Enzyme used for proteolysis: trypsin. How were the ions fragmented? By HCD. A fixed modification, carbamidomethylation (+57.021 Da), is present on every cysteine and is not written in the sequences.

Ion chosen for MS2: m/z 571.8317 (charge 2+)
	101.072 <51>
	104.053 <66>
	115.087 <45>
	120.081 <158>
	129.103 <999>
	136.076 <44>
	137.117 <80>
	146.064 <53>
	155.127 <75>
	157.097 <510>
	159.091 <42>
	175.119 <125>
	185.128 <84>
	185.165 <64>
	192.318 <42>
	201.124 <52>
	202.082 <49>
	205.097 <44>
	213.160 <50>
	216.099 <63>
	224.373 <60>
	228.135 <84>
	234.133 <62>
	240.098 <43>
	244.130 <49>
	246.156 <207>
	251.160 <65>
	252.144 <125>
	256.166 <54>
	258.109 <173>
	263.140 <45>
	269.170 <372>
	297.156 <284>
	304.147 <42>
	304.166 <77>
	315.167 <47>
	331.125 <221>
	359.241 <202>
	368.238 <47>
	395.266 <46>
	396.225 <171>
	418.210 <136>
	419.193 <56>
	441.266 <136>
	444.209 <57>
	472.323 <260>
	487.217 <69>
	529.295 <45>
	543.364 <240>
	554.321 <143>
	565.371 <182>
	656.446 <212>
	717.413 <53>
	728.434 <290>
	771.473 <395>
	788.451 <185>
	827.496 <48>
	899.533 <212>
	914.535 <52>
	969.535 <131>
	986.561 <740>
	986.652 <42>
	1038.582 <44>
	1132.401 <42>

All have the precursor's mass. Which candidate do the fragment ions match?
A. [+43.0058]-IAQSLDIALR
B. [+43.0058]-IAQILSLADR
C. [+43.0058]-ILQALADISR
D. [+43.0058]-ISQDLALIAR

Option D: [+43.0058]-ISQDLALIAR. Matched fragment ions of the b and y series: 6 for A, 4 for B, 3 for C and 12 for D.

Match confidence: confident
Explained peaks:
129.10	a1
986.56	y9
157.10	b1
771.47	y7
472.32	y4
543.36	y5
331.13	internal SQD
656.45	y6
899.53	y8
246.16	y2
359.24	y3
441.27	y8-H2O++
969.54	y9-NH3
175.12	y1
185.13	internal LA
487.22	b4
216.10	internal SQ
444.21	internal SQDL
101.07	Imm-Q
244.13	b2